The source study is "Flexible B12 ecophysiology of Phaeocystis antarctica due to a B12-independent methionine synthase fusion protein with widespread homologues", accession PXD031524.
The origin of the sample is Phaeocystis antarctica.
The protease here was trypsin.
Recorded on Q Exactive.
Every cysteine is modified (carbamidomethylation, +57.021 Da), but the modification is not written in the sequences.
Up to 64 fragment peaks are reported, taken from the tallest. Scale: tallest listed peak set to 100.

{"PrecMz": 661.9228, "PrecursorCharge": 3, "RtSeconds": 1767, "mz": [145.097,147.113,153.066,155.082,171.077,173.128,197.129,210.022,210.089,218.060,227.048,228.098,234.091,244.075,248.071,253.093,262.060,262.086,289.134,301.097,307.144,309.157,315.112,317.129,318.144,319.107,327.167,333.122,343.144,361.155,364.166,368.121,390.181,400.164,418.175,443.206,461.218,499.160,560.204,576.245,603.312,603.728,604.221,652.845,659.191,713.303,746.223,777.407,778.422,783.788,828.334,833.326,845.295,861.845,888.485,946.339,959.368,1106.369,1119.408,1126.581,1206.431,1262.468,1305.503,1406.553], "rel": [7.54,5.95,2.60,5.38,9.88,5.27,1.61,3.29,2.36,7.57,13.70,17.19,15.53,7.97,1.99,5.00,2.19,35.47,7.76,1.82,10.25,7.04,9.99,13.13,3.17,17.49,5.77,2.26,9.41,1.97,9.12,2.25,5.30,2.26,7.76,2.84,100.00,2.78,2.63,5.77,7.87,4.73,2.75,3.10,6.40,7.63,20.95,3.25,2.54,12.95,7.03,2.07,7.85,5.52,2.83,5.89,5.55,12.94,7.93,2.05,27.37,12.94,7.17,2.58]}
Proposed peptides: {"TCGVCTVSCMDHDPGCK": "99%"}
Mods: only the fixed ones
Molecular formula: C75H122N24O29S5
Theoretical neutral mass: 1982.7413 Da
Bond coverage: 15 of 16
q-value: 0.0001
Order not fixed by the main ion series: T1-C2
Peak assignments:
147.113	y1
155.082	int(PG)
218.060	int(CG)
234.091	a2
244.075	b2-H2O
248.071	int(SC)
253.093	int(DH)
262.086	b2
289.134	y2-H2O
301.097	b3-H2O
307.144	y2
315.112	int(PGC)
317.129	int(CGV)
319.107	b3
343.144	int(VCT-H2O)
361.155	int(VCT)
364.166	y3
368.121	int(DHD)
390.181	a4
400.164	b4-H2O
418.175	b4
443.206	y4-H2O
461.218	y4
499.160	int(MDHD)
560.204	y9 2+
576.245	y5
603.728	y10 2+
713.303	y6
783.788	y13 2+
828.334	y7
833.326	y14 2+
861.845	y15 2+
959.368	y8
1119.408	y9
1206.431	y10
1305.503	y11
1406.553	y12